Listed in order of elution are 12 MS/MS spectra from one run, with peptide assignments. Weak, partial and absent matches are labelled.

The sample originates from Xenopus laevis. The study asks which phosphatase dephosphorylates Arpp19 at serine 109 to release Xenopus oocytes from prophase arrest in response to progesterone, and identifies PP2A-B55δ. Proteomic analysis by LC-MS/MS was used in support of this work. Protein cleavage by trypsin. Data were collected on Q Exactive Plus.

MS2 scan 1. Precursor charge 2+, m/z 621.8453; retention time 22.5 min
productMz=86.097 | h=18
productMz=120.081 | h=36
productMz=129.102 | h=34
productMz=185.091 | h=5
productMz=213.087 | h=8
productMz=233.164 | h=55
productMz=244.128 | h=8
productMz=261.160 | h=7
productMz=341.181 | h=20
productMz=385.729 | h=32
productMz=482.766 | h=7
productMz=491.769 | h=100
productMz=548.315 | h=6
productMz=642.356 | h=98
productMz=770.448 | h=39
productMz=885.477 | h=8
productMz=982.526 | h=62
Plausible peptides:
1) FLPDKPEAVAR 99%
Assigned peaks:
86.097  imm(L/I)
120.081  imm(F)
185.091  int. PD-CO
213.087  int. PD
233.164  a2
244.128  int. DK
261.160  b2
341.181  b6-NH3^2
385.729  y7^2
482.766  y9-H2O^2
491.769  y9^2
548.315  y10^2
642.356  y6
770.448  y7
885.477  y8
982.526  y9

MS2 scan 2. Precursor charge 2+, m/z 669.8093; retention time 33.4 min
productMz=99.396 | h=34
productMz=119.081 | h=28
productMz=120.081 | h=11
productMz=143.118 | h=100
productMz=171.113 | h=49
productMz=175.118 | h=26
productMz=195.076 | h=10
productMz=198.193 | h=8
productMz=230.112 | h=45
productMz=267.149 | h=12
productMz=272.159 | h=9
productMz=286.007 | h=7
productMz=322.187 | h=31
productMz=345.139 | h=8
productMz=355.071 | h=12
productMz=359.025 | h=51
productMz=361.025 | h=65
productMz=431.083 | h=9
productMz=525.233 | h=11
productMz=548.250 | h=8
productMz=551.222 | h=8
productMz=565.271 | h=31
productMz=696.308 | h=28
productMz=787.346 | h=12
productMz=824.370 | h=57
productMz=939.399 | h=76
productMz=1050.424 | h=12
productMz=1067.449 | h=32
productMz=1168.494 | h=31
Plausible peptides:
1) GITQDQMNEFR 99%
Assigned peaks:
120.081  imm(F)
143.118  a2
171.113  b2
175.118  y1
230.112  int. TQ
272.159  b3
322.187  y2
345.139  int. TQD
525.233  y8-H2O^2
548.250  y4-NH3
565.271  y4
696.308  y5
824.370  y6
939.399  y7
1050.424  y8-NH3
1067.449  y8
1168.494  y9

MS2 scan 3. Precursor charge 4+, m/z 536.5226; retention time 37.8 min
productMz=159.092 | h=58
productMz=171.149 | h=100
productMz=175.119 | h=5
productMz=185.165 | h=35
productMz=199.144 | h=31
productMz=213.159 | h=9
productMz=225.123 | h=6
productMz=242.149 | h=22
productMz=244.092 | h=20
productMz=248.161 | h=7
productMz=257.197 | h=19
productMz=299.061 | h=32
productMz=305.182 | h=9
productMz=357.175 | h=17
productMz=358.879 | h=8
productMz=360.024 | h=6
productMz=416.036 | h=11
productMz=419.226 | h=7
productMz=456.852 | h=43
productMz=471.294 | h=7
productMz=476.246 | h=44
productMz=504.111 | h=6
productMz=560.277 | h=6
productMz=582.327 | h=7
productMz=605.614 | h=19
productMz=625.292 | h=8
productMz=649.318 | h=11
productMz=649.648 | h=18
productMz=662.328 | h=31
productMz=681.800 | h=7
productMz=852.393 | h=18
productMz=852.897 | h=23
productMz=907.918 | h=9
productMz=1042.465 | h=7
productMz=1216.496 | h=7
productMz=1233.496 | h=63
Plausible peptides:
1) VVLQDVKKPDDDEWGNGTK 90%
Assigned peaks:
159.092  imm(W)
171.149  a2
185.165  int. VL-CO
199.144  b2
213.159  int. VL
242.149  int. LQ
244.092  int. QD
248.161  y2
257.197  int. KK
305.182  y3
357.175  int. LQD
419.226  y4
471.294  int. DVKK
476.246  y5
662.328  y6
852.393  y15^2
852.897  y15^2+i
907.918  y16-NH3^2
1233.496  y11

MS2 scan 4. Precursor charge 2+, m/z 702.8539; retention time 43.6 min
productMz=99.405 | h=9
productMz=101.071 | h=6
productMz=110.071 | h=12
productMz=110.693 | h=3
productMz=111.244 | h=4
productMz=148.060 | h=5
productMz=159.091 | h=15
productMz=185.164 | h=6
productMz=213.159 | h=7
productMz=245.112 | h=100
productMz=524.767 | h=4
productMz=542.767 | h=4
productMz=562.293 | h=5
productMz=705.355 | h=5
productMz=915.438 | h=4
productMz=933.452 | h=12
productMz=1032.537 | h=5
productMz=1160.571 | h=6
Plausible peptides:
1) EEPIHVDIVQPE 90%
Assigned peaks:
101.071  imm(Q)
110.071  imm(H)
148.060  y1
185.164  int. IV-CO
213.159  int. IV
245.112  y2
562.293  int. PIHVD
705.355  b6
1032.537  b9

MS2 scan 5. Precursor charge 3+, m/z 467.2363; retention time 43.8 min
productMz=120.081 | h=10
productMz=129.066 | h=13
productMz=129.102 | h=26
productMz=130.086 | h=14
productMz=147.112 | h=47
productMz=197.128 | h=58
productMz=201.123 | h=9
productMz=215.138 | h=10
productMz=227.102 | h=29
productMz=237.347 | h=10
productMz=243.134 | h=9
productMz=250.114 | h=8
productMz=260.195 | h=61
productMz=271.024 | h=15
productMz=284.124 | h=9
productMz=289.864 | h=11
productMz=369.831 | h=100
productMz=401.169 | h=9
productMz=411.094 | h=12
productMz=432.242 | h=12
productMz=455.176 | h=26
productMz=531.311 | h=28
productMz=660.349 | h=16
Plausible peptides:
1) EIDDLGPEVGDIK 99%
Assigned peaks:
129.102  y1-H2O
130.086  y1-NH3
147.112  y1
215.138  a2
227.102  int. PE
243.134  b2
260.195  y2
284.124  int. GPE
432.242  y4
455.176  b4-H2O
531.311  y5
660.349  y6

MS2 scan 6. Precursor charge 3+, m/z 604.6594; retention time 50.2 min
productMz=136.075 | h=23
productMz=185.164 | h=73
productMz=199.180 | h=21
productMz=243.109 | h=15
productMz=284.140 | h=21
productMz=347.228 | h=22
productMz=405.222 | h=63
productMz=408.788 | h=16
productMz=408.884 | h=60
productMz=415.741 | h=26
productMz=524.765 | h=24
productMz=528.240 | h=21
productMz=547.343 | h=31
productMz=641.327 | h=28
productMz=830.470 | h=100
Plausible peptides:
1) IVGGGDAAVGGQPWTVSLK 60%
2) none of these 40%
Assigned peaks:
185.164  a2
243.109  int. GGQ
284.140  int. PW
347.228  y3
415.741  y7^2
547.343  y5
641.327  b8
830.470  y7

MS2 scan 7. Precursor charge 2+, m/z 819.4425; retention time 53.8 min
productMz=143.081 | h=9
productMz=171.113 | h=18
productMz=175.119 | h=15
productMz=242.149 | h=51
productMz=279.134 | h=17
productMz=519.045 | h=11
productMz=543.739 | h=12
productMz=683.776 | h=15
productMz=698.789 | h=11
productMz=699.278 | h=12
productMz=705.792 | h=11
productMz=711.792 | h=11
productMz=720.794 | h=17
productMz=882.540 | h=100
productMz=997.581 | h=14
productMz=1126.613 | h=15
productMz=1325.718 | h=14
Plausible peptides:
1) GIAAAQEDPEALALLR 90%
Assigned peaks:
143.081  int. AA
171.113  b2
175.119  y1
242.149  b3
882.540  y8
997.581  y9
1126.613  y10
1325.718  y12

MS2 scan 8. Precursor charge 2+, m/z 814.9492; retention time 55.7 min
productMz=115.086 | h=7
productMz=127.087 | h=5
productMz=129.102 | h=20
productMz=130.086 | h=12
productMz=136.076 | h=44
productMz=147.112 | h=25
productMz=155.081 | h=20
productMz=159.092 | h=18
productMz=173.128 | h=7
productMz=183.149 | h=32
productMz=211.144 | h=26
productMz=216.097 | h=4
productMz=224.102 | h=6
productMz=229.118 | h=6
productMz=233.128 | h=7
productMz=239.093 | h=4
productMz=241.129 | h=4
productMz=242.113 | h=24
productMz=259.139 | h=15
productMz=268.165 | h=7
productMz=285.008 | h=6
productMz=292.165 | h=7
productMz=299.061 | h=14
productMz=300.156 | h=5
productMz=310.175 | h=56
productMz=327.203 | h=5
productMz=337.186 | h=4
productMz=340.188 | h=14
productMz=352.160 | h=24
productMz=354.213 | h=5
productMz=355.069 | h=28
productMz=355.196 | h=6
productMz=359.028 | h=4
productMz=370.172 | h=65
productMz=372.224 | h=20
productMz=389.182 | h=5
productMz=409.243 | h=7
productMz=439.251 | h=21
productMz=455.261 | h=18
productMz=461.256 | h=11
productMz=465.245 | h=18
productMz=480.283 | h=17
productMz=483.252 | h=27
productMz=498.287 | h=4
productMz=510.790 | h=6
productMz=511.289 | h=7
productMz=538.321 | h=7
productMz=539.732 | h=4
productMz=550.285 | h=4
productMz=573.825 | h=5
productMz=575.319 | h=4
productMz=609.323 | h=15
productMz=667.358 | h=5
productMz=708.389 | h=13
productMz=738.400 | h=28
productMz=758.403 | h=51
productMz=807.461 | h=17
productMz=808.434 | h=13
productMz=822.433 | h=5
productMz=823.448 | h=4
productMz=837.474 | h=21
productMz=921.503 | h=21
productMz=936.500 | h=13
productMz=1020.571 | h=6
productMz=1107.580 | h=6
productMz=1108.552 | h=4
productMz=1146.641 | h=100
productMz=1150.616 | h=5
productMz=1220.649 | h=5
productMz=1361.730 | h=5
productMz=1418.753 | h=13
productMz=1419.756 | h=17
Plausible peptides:
1) LPGSQPLEVVEAVYK 99%
Assigned peaks:
127.087  int. PG-CO
129.102  y1-H2O
130.086  y1-NH3
136.076  imm(Y)
147.112  y1
155.081  int. PG
183.149  a2
211.144  b2
216.097  int. SQ
224.102  int. PGS-H2O
229.118  int. EV
242.113  int. PGS
268.165  b3
292.165  y2-H2O
300.156  int. VEA
310.175  y2
327.203  a4
337.186  b4-H2O
340.188  int. PLE
355.196  b4
370.172  int. PGSQ
409.243  y3
439.251  int. PLEV
455.261  a5
465.245  b5-H2O
480.283  y4
483.252  b5
538.321  int. PLEVV
573.825  y10^2
609.323  y5
708.389  y6
758.403  y14^2
807.461  y7
822.433  b8
921.503  b9
936.500  y8
1020.571  b10
1146.641  y10
1220.649  b12
1361.730  y12
1418.753  y13
1419.756  y13+i

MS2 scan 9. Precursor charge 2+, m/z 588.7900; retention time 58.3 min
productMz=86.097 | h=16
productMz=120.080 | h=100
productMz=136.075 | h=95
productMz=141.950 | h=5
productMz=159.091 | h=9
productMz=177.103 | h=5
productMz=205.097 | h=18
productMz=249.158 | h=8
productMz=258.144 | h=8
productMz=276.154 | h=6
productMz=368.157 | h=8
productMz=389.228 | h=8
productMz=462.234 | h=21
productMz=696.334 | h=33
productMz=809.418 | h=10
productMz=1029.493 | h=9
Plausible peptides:
1) FGYISFWEK 99%
Assigned peaks:
86.097  imm(L/I)
120.080  imm(F)
136.075  imm(Y)
159.091  imm(W)
177.103  a2
205.097  b2
258.144  y2-H2O
276.154  y2
368.157  b3
462.234  y3
696.334  y5
809.418  y6
1029.493  y8

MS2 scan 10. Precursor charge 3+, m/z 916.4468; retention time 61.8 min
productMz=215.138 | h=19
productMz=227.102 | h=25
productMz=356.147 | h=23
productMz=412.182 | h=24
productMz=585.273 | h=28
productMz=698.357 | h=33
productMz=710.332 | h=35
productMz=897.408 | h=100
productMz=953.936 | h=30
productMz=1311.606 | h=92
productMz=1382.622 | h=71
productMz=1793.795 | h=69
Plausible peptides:
1) SPEEATLLLPEGQASFDTYLHEGSR 90%
Assigned peaks:
215.138  int. TL
227.102  int. PE
356.147  int. PEE
412.182  int. PEGQ
585.273  y5
698.357  y6
710.332  b7-H2O
897.408  y16^2
953.936  y17^2
1311.606  y11
1382.622  y12
1793.795  y16

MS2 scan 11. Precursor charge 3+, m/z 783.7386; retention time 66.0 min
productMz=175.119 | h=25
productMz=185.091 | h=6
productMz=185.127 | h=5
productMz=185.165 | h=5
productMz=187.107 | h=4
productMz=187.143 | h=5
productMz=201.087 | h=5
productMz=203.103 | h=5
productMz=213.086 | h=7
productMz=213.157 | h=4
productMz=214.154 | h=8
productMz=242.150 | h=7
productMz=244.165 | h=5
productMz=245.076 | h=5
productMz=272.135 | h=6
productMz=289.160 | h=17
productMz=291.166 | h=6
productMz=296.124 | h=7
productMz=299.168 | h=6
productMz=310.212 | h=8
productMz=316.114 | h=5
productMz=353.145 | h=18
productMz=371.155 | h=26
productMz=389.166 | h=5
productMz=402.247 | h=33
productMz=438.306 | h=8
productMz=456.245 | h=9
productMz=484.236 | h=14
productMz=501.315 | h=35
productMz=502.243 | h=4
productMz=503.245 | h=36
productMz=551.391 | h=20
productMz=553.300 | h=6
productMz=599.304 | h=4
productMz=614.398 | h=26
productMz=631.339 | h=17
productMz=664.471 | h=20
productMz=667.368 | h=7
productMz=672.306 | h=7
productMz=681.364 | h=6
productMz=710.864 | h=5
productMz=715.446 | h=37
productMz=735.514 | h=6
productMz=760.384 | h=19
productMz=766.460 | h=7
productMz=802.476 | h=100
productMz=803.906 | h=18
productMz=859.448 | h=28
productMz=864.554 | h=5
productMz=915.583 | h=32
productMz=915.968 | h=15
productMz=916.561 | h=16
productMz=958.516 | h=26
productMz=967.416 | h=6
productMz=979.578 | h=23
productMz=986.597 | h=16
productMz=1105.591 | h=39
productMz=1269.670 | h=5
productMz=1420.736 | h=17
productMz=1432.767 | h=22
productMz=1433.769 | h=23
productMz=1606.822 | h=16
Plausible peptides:
1) ETTGIQIWSEVFVVEKPDGSK 99%
Assigned peaks:
203.103  a2
213.086  b2-H2O
291.166  y3
299.168  int. GIQ
371.155  b4-H2O
389.166  b4
484.236  b5-H2O
502.243  b5
503.245  y5
553.300  y10^2
631.339  y6
710.864  y13^2
760.384  y7
803.906  y14^2
859.448  y8
915.968  y16-NH3^2
958.516  y9
1105.591  y10
1420.736  y13
1606.822  y14

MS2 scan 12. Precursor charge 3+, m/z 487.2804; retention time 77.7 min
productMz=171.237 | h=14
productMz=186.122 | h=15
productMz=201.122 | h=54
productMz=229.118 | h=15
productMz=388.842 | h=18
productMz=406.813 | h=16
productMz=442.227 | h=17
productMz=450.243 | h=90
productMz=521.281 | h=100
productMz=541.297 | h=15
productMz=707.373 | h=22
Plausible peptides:
1) DLNVVVLSVAGAFR 90%
Assigned peaks:
201.122  a2
229.118  b2
442.227  b4
450.243  y4
521.281  y5
541.297  b5
707.373  y7